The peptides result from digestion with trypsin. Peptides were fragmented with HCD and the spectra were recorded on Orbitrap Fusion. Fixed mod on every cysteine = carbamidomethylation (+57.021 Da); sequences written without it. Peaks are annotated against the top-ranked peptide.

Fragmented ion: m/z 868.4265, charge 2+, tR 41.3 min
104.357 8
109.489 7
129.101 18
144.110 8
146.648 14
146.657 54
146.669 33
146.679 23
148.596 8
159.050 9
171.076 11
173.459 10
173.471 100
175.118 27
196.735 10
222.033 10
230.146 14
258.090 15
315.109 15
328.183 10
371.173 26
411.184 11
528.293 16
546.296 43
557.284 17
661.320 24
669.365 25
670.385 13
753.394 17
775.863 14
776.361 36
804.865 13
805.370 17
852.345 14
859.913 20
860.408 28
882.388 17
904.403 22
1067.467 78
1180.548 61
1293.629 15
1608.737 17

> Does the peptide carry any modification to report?
No, there is none to report.

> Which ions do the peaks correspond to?
175.12 (y1), 315.11 (GPC internal), 371.17 (PCI internal), 546.30 (y5), 661.32 (y6), 669.37 (b6), 775.86 (y13++), 859.91 (parent-NH3++), 860.41 (parent-NH3++ iso1), 904.40 (y8), 1067.47 (y9), 1180.55 (y10), 1293.63 (y11)

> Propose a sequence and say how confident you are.
KGPCIIYNEDNGVTR - 0.99

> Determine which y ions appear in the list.
y1, y5, y6, y8, y9, y10, y11 and y13.